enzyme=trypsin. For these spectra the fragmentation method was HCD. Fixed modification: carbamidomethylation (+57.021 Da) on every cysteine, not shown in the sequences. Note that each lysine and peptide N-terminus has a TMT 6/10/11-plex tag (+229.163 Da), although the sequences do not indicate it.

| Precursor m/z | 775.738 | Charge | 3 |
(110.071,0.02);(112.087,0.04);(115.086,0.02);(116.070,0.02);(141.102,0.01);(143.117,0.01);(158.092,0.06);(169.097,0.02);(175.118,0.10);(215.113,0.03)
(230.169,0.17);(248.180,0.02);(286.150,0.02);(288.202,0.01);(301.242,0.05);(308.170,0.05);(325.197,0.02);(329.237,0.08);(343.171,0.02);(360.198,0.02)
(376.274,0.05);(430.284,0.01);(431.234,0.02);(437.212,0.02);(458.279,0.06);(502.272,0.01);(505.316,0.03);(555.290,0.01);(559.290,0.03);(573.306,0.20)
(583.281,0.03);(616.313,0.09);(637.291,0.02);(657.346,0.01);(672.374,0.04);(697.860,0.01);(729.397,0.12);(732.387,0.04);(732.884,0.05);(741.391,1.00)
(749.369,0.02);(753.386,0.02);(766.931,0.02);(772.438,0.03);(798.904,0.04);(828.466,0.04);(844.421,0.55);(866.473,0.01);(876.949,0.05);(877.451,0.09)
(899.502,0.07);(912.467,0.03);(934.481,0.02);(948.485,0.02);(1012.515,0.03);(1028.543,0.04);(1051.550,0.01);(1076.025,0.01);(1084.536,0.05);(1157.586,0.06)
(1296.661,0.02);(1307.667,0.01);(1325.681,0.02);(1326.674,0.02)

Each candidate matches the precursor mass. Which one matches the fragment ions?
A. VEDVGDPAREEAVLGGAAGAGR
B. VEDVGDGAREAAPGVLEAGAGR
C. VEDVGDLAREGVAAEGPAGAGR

VEDVGDPAREEAVLGGAAGAGR, option A. Matched b and y ion counts: 23 for A, 14 for B and 16 for C.

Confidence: very high
What each peak is: 112.087 imm R-NH3 | 141.102 int PA-CO | 158.092 y1-NH3+ | 169.097 int PA | 175.118 y1+ | 215.113 y2-NH3+ | 230.169 cleaved tag | 286.150 y3-NH3+ | 301.242 a1+ | 325.197 int PAR | 329.237 b1+ | 343.171 y4-NH3+ | 360.198 y4+ | 430.284 a2+ | 431.234 y5+ | 458.279 b2+ | 502.272 y6+ | 555.290 b3-H2O+ | 559.290 y7+ | 573.306 b3+ | 583.281 int PAREE | 616.313 y8+ | 657.346 y14++ | 672.374 b4+ | 729.397 b5+ | 732.387 y16-H2O++ | 732.884 y16-NH3++ | 741.391 y16++ | 749.369 b12++ | 798.904 b13++ | 828.466 y10+ | 844.421 b6+ | 876.949 y19++ | 877.451 y19++ 13C | 899.502 y11+ | 912.467 b16++ | 1012.515 b8+ | 1028.543 y12+ | 1157.586 y13+ | 1296.661 y14-NH3+